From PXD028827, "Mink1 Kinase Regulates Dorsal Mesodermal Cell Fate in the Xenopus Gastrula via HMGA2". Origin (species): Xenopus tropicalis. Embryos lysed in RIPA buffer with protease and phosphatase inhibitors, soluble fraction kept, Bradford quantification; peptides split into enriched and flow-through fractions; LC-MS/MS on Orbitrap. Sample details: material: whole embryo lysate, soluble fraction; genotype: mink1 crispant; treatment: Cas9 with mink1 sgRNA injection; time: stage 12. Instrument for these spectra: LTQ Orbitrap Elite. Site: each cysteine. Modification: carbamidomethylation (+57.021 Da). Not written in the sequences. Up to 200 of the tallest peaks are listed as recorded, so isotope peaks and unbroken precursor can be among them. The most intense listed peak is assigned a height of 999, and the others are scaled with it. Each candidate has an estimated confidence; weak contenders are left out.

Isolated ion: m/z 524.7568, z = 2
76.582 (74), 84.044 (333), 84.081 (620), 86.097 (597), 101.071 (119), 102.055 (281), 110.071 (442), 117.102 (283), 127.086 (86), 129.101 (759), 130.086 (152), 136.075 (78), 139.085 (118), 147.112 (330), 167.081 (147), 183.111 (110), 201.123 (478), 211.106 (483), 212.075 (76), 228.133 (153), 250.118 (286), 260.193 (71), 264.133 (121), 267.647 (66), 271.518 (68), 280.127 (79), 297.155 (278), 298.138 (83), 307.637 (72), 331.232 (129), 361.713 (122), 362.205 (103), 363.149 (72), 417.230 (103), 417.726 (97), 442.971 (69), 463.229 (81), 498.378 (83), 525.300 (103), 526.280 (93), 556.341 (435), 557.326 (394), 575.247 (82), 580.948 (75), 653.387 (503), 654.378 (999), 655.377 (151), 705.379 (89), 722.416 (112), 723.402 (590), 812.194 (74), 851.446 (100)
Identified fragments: 147.112 (y1 +K); 260.193 (y2 +L); 331.232 (y3 +A); 557.326 (y5 +PQ[Deamidated]); 654.378 (y6 +P); 228.133 (b2 +VQ); 129.101 (y1-H2O); 130.086 (y1-NH3); 723.402 (y7-H3PO4); 362.205 (y7-H3PO4²⁺); 211.106 (b2-NH3); 297.155 (b3-H3PO4); 298.138 (int(PQ[Deamidated]A)); 84.044 (immonium Q-NH3); 84.081 (immonium K-NH3); 86.097 (immonium L/I); 101.071 (immonium Q); 655.377 (y6 13C)
Best match: VQS[Phospho]PPQ[Deamidated]ALK
Match confidence: firm, 99%
PTMs: phosphorylation on S3 and deamidation on Q6
Calculated mass: 1047.5002 Da
Mass error: -1.1 ppm
Explained intensity: 55%
Organism: Xenopus tropicalis
Stretches of unproven order: V1-Q2, P5-Q6